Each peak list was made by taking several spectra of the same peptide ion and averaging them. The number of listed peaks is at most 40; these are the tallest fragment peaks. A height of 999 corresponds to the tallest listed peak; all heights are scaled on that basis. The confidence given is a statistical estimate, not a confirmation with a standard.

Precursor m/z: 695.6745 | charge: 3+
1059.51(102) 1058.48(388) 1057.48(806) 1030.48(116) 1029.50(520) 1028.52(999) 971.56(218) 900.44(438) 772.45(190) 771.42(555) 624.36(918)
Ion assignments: 1028.52 -> b8; 624.36 -> b5; 1057.48 -> y7; 771.42 -> b6; 1029.50 -> b8 13C; 900.44 -> b7; 1058.48 -> y7 13C; 772.45 -> b6 13C
Best candidate: (itraq4)-EGPPVFEQPEM(ox)TYEK(itraq4)
Probability: 0.90
Bonds covered: 4 of 14
Species: Arabidopsis thaliana
Order not fixed by the main ion series: E1-V5, P9-K15

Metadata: The sample under study is from Arabidopsis thaliana. Note that fragmentation was by CID. MS2 resolution: low (0.5 m/z tolerance).